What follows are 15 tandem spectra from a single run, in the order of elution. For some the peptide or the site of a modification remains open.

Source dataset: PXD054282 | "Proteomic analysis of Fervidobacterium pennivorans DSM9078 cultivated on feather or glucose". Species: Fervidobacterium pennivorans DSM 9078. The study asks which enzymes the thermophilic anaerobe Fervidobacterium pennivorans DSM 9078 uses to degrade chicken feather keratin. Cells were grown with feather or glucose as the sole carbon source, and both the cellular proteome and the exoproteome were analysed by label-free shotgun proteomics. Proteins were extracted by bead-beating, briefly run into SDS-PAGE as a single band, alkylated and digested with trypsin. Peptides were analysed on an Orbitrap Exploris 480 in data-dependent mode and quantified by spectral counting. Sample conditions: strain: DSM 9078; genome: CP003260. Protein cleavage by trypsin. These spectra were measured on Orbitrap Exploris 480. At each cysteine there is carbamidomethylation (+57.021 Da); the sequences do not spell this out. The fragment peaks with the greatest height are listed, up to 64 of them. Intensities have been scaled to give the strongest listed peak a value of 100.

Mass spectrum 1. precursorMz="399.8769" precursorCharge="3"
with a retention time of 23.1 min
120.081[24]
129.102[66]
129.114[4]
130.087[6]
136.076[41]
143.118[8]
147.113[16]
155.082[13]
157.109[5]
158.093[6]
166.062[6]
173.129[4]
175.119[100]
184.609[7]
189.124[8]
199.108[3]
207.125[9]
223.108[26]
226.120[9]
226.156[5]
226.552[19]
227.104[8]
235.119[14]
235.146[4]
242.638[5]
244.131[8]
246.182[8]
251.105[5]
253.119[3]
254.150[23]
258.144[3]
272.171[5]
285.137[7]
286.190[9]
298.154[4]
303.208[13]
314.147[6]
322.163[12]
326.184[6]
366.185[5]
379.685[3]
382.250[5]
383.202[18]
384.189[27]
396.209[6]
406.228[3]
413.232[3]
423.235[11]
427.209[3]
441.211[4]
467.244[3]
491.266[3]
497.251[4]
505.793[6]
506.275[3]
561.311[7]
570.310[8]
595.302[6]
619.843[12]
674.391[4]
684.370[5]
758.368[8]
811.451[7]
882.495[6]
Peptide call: KFHAQYPHVA
Certainty: 0.80
Assignments: 136.076 (imm. Y); 120.081 (imm. F); 423.235 (y4); 758.368 (b6-NH3); 189.124 (y2); 326.184 (y3); 396.209 (b3-NH3); 595.302 (b5-NH3); 242.638 (b4 2+); 298.154 (b5-NH3 2+); 379.685 (b6-NH3 2+); 413.232 (b3); 467.244 (b4-NH3)

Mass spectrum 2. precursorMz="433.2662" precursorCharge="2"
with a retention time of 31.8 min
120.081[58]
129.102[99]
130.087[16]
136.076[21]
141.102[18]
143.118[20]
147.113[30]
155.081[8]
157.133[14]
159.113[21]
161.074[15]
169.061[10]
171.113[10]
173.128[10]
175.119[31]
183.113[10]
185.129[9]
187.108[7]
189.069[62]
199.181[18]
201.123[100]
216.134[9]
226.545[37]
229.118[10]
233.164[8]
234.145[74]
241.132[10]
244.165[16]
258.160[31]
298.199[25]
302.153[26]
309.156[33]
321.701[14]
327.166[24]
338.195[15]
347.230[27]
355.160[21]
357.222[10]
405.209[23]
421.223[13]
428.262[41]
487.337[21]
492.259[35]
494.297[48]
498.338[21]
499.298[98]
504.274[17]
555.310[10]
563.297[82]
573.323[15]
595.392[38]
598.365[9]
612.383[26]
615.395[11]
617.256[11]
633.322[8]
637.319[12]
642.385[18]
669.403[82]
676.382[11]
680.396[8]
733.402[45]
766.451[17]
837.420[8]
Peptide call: VGNPPIIR
Certainty: 0.65
Assignments: 129.102 (a2); 595.392 (y5); 175.119 (y1); 298.199 (y5 2+); 498.338 (y4); 766.451 (y7)

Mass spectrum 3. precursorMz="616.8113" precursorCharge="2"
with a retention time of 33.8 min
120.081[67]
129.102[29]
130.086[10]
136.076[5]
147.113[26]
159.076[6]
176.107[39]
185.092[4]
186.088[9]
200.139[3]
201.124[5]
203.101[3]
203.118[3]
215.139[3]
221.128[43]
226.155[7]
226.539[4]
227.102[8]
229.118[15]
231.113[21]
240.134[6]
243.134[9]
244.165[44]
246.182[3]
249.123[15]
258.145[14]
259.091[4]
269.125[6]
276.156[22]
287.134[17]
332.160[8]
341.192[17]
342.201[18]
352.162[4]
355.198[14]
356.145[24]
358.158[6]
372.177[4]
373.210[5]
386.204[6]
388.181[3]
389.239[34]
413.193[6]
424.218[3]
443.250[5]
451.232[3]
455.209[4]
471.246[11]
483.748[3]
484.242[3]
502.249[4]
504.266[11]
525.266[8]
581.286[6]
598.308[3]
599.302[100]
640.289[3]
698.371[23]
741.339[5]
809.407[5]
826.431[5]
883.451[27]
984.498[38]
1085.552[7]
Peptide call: FTTGQVPEQ(deam)PK
Certainty: 0.99
Modifications: deamidation on Q9
Taxon: Fervidobacterium pennivorans
Assignments: 599.302 (y5); 120.081 (imm. F); 244.165 (y2); 221.128 (a2); 984.498 (y9); 129.102 (y1-H2O); 883.451 (y8); 147.113 (y1); 356.145 (int(PEQ(deam))); 698.371 (y6); 231.113 (b2-H2O); 287.134 (int(TGQ)); 249.123 (b2); 355.198 (y3-H2O); 130.086 (y1-NH3); 186.088 (int(GQ)); 332.160 (b3-H2O); 227.102 (int(PE)); 226.155 (y2-H2O); 1085.552 (y10); 581.286 (y5-H2O); 386.204 (int(TGQV)); 159.076 (int(TG)); 269.125 (int(TGQ-H2O)); 826.431 (y7); 373.210 (y3); 809.407 (y7-NH3); 185.092 (int(TT-H2O)); 259.091 (int(EQ(deam))); 502.249 (y4); 203.101 (int(TT)); 388.181 (int(TTGQ)); 484.242 (y4-H2O); 483.748 (y9-H2O 2+)

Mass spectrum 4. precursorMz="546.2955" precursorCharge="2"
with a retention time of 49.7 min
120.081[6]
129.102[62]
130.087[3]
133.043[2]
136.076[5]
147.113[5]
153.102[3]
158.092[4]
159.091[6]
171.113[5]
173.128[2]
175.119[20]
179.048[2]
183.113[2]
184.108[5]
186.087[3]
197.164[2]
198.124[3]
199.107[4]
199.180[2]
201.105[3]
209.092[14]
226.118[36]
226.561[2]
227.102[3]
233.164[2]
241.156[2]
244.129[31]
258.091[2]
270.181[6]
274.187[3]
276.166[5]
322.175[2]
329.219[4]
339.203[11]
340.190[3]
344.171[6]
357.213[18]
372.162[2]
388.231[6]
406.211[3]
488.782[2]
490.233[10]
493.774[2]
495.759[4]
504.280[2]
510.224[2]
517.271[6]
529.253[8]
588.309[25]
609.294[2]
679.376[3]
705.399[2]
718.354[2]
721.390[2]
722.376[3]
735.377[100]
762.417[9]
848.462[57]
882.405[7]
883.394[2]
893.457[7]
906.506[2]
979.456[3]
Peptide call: DKIFAENVR
Certainty: 0.99
Modifications: none
Taxon: Fervidobacterium pennivorans
Cleavage: one end was not made by the enzyme
Assignments: 735.377 (y6); 848.462 (y7); 226.118 (b2-H2O); 244.129 (b2); 588.309 (y5); 175.119 (y1); 357.213 (b3); 339.203 (b3-H2O); 517.271 (y4); 344.171 (b6-NH3 2+); 388.231 (y3); 120.081 (imm. F); 329.219 (a3); 158.092 (y1-NH3); 340.190 (b3-NH3); 227.102 (b2-NH3); 274.187 (y2); 488.782 (y8 2+); 504.280 (b4); 718.354 (y6-NH3)

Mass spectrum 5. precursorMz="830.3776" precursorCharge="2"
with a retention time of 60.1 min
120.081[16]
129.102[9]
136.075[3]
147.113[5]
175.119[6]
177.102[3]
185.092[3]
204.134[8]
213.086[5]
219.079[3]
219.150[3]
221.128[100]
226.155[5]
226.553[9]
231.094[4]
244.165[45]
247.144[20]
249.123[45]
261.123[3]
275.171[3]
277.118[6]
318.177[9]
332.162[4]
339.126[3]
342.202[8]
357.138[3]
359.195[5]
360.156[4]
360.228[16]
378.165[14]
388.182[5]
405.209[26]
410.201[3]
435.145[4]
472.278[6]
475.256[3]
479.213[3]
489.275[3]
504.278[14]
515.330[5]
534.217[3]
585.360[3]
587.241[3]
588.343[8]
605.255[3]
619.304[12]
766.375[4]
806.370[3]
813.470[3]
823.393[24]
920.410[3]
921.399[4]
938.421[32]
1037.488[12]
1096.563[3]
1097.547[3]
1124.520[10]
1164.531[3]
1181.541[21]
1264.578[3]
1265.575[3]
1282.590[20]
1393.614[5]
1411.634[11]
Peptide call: TFETGSVDGFDVSNGK
Certainty: 0.99
Modifications: none
Taxon: Fervidobacterium pennivorans
Cleavage: one end was not made by the enzyme
Assignments: 221.128 (a2); 249.123 (b2); 938.421 (y9); 405.209 (y4); 823.393 (y8); 1181.541 (y12); 1282.590 (y13); 120.081 (imm. F); 504.278 (y5); 378.165 (b3); 1037.488 (y10); 619.304 (y6); 1411.634 (y14); 1124.520 (y11); 318.177 (y3); 129.102 (y1-H2O); 204.134 (y2); 277.118 (int(FE)); 388.182 (y4-NH3); 147.113 (y1); 1393.614 (y14-H2O); 921.399 (y9-NH3); 360.156 (b3-H2O); 766.375 (y7); 1265.575 (y13-H2O iso1); 479.213 (b4); 1264.578 (y13-H2O); 806.370 (y8-NH3); 605.255 (b6-H2O); 920.410 (y9-H2O)

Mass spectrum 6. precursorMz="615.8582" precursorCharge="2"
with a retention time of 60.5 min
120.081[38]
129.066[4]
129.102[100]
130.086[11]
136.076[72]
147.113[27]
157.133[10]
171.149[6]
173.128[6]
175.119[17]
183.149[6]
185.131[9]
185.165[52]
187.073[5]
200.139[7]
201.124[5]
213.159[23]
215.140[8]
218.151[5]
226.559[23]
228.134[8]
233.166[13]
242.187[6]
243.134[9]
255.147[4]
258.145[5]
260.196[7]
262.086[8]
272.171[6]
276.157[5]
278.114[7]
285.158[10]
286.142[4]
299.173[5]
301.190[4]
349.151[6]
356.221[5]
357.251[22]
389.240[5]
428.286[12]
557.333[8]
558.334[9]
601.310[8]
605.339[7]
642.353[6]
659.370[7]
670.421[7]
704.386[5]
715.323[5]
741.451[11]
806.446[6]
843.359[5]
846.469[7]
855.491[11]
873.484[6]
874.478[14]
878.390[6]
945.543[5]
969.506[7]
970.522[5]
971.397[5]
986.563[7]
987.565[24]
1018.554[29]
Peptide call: IVYNALEAPIK
Certainty: 0.99
Modifications: none
Taxon: Fervidobacterium pennivorans
Cleavage: one end was not made by the enzyme
Assignments: 129.102 (y1-H2O); 136.076 (imm. Y); 185.165 (a2); 1018.554 (y9); 147.113 (y1); 213.159 (b2); 357.251 (y3); 874.478 (b8); 428.286 (y4); 130.086 (y1-NH3); 741.451 (y7); 855.491 (y8); 557.333 (y5); 846.469 (a8); 260.196 (y2); 670.421 (y6); 242.187 (y2-H2O); 349.151 (int(YNA)); 299.173 (int(NAL))

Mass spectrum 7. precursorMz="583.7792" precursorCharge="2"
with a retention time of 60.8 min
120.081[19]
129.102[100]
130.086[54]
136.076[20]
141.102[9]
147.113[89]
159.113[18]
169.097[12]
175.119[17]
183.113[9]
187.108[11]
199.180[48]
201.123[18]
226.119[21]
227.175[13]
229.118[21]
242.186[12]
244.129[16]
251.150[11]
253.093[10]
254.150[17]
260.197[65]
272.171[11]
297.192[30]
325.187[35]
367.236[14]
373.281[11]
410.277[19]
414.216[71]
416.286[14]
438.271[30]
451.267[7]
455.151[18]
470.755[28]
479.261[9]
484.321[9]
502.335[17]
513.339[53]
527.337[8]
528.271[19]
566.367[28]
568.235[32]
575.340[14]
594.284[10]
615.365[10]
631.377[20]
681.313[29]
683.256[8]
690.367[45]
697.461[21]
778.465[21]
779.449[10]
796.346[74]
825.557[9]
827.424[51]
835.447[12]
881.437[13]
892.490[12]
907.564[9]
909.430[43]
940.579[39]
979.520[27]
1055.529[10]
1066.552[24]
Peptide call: DSEGYMLVPR
Certainty: 0.75
Assignments: 136.076 (imm. Y); 175.119 (y1); 835.447 (y7); 272.171 (y2); 615.365 (y5); 484.321 (y4)

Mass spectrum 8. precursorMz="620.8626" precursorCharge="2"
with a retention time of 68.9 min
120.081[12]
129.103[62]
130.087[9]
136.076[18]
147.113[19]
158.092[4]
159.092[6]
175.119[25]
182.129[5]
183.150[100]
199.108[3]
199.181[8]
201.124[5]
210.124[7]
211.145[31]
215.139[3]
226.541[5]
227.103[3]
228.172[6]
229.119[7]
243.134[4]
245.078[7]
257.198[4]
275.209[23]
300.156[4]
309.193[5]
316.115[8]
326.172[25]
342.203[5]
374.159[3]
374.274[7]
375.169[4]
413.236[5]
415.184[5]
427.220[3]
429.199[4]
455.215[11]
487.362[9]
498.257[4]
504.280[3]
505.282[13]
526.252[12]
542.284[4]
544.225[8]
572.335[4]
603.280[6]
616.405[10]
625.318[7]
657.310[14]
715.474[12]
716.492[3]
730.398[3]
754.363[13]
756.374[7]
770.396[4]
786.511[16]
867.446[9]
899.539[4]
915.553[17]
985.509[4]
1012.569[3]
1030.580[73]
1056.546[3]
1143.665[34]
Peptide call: PLDEAVELVKK
Certainty: 0.99
Modifications: none
Taxon: Fervidobacterium pennivorans
Cleavage: one end was not made by the enzyme
Assignments: 183.150 (a2); 1030.580 (y9); 129.103 (y1-H2O); 1143.665 (y10); 211.145 (b2); 326.172 (b3); 275.209 (y2); 147.113 (y1); 915.553 (y8); 786.511 (y7); 754.363 (b7); 526.252 (b5); 715.474 (y6); 455.215 (b4); 616.405 (y5); 130.087 (y1-NH3); 867.446 (b8); 487.362 (y4); 316.115 (int(DEA)); 229.119 (int(LD)); 374.274 (y3); 245.078 (int(DE)); 625.318 (b6); 228.172 (int(VK)); 342.203 (int(VEL)); 201.124 (int(LD-CO)); 415.184 (int(DEAV)); 257.198 (y2-H2O); 429.199 (int(LDEA)); 300.156 (int(EAV)); 572.335 (y10 2+); 498.257 (a5); 243.134 (int(EL)); 1012.569 (y9-H2O); 215.139 (int(EL-CO)); 427.220 (a4)

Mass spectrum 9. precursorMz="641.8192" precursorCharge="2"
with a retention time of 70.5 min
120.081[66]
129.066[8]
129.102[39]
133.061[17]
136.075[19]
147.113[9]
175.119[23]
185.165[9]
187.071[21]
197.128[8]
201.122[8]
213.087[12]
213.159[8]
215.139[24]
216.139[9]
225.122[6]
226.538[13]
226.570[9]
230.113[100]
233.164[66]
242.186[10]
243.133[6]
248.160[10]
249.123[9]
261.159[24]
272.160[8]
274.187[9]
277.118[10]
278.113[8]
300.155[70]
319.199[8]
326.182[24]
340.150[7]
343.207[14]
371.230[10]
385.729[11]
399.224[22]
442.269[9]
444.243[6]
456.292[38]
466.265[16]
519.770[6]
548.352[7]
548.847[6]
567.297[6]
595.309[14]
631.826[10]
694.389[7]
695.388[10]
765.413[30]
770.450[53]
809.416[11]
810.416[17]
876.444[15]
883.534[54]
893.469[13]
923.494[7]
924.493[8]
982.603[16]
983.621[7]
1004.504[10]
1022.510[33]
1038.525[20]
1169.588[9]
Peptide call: SKLDIYGFEPN
Certainty: 0.60
Assignments: 230.113 (y2); 120.081 (imm. F); 136.075 (imm. Y); 133.061 (y1); 213.087 (y2-NH3); 924.493 (b8); 444.243 (b4)

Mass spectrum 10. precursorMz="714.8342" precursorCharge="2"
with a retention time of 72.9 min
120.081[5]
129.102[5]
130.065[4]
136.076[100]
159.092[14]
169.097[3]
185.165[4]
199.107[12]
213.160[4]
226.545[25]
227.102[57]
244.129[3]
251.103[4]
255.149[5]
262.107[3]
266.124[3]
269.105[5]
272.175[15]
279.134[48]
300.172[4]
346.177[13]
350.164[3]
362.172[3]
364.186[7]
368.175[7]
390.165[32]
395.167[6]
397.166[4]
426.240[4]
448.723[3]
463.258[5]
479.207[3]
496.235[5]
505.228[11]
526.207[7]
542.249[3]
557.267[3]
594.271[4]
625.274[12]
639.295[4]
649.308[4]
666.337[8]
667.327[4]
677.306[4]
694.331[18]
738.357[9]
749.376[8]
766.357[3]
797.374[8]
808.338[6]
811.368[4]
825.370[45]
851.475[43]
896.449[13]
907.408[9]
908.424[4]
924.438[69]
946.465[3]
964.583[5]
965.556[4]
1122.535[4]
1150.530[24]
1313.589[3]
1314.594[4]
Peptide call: WLEQHMVPEYP
Certainty: 0.99
Modifications: none
Taxon: Fervidobacterium pennivorans
Cleavage: one end was not made by the enzyme
Assignments: 136.076 (imm. Y); 924.438 (b7); 227.102 (int(PE)); 279.134 (y2); 825.370 (b6); 390.165 (y3-H2O); 1150.530 (b9); 694.331 (b5); 272.175 (a2); 159.092 (imm. W); 896.449 (a7); 199.107 (int(PE-CO)); 505.228 (y4); 907.408 (b7-NH3); 797.374 (a6); 666.337 (a5); 368.175 (int(HMV)); 526.207 (int(EQHM)); 395.167 (int(EQH)); 808.338 (b6-NH3); 269.105 (int(HM)); 496.235 (int(QHMV)); 677.306 (b5-NH3); 1122.535 (a9); 397.166 (int(QHM)); 1314.594 (b10 iso1); 300.172 (b2); 266.124 (int(QH)); 1313.589 (b10); 557.267 (b4)

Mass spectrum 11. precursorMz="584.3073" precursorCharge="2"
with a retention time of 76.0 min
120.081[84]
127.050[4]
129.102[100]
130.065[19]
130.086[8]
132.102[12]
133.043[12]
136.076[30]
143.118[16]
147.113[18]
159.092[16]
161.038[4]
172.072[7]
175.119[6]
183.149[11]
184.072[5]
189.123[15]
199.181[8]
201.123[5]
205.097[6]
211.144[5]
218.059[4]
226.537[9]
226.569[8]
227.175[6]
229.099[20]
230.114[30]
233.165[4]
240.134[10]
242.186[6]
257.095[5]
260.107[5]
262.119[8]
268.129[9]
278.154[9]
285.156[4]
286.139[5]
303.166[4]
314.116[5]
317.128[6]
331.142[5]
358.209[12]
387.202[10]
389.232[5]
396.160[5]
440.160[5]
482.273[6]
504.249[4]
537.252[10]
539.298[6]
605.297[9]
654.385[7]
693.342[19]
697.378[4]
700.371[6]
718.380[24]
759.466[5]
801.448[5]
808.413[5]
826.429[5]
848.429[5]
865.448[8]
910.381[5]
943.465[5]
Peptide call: KM(ox)IDTLFNGL
Certainty: 0.99
Modifications: oxidation on M2
Taxon: Fervidobacterium pennivorans
Cleavage: one end was not made by the enzyme
Assignments: 120.081 (imm. F); 718.380 (b6); 189.123 (y2); 132.102 (y1); 605.297 (b5); 865.448 (b7); 654.385 (b6-CH4SO); 700.371 (b6-H2O); 801.448 (b7-CH4SO); 848.429 (b7-NH3); 286.139 (y3-NH3); 504.249 (b4); 285.156 (y3-H2O); 303.166 (y3)

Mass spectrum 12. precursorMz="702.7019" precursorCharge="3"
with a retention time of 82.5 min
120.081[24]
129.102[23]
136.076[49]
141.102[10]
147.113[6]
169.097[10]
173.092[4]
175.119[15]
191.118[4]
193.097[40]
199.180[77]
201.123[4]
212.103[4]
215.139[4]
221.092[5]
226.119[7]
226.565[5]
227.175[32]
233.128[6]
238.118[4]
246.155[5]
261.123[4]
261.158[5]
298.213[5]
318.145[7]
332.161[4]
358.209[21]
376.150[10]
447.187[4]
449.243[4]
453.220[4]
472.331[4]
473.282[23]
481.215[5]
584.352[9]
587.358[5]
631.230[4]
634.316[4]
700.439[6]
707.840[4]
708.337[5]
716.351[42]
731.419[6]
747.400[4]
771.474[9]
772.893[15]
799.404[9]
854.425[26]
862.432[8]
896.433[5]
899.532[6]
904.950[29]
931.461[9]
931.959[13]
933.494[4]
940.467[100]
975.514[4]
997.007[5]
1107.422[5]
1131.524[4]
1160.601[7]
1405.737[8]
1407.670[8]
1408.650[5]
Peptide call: LIATYLPQALSNPNDLNAR and a sodium ion in place of a proton (+21.982 Da), position not fixed by the fragments
Certainty: 0.90
Taxon: Fervidobacterium pennivorans
Assignments: 940.467 (y17 2+); 199.180 (a2); 136.076 (imm. Y); 716.351 (y13 2+); 227.175 (b2); 904.950 (y16 2+); 854.425 (y15 2+); 473.282 (y4); 772.893 (y14 2+); 175.119 (y1); 931.959 (y17-NH3 2+); 931.461 (y17-H2O 2+); 226.119 (int(PQ)); 997.007 (y18 2+); 896.433 (y16-NH3 2+); 708.337 (y13-NH3 2+ iso1); 298.213 (b3); 246.155 (y2); 212.103 (int(NP)); 449.243 (int(IATY)); 173.092 (int(AT)); 201.123 (int(LS)); 707.840 (y13-NH3 2+)

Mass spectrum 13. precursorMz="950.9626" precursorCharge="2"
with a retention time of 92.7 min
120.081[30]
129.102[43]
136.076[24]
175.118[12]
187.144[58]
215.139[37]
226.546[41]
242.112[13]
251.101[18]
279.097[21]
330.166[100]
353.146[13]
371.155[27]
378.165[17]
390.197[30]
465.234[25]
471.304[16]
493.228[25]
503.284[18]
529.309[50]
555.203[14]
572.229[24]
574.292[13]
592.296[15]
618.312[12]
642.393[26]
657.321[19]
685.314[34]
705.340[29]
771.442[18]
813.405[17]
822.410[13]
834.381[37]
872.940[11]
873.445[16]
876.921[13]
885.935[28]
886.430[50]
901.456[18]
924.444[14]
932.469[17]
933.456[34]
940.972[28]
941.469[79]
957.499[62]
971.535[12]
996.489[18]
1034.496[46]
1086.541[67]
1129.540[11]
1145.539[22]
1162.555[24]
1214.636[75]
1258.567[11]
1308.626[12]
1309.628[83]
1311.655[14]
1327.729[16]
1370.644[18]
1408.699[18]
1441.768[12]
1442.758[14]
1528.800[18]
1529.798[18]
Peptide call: TLDYVFQTVESN(deam)INEK
Certainty: 0.99
Modifications: deamidation on N12
Taxon: Fervidobacterium pennivorans
Assignments: 330.166 (b3); 1309.628 (y11); 187.144 (a2); 1034.496 (y9); 129.102 (y1-H2O); 834.381 (y7); 215.139 (b2); 933.456 (y8); 120.081 (imm. F); 390.197 (y3); 705.340 (y6); 465.234 (a4); 493.228 (b4); 1162.555 (y10); 136.076 (imm. Y); 1145.539 (y10-NH3); 503.284 (y4); 1408.699 (y12); 378.165 (int(DYV)); 592.296 (b5); 574.292 (b5-H2O); 618.312 (y5)

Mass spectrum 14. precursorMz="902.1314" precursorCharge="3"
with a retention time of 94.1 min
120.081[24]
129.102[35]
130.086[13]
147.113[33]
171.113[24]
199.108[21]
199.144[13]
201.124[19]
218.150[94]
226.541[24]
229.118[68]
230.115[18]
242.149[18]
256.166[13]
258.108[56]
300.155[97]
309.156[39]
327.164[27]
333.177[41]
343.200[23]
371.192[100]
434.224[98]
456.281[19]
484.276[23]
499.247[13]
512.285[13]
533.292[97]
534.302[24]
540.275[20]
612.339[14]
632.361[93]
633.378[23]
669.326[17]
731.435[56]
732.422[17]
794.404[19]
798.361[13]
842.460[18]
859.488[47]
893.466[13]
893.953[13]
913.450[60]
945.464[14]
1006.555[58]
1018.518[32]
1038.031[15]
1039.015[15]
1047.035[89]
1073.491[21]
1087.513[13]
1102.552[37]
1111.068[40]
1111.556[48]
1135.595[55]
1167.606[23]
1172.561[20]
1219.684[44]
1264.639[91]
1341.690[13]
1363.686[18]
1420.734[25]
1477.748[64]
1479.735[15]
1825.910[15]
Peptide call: unidentified

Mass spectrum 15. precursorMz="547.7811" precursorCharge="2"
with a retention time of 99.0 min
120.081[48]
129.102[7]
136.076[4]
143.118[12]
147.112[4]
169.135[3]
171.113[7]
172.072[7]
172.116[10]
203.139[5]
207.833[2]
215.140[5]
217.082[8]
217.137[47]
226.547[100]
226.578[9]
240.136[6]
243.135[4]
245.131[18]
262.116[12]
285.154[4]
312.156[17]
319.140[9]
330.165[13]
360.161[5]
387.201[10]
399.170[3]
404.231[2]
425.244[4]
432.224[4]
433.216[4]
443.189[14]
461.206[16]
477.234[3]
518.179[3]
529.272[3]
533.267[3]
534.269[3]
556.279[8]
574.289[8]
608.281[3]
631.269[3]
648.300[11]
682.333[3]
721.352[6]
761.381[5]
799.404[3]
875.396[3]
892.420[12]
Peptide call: MIDTLFNGLA
Certainty: 0.99
Modifications: none
Taxon: Fervidobacterium pennivorans
Cleavage: one end was not made by the enzyme
Assignments: 120.081 (imm. F); 217.137 (a2); 245.131 (b2); 312.156 (int(IDT-H2O)); 461.206 (b4); 330.165 (int(IDT)); 892.420 (b8); 319.140 (int(FNG)); 574.289 (b5); 556.279 (b5-H2O); 721.352 (b6); 360.161 (b3); 203.139 (y2); 285.154 (int(NGL)); 432.224 (int(LFNG)); 477.234 (int(DTLF)); 875.396 (b8-NH3)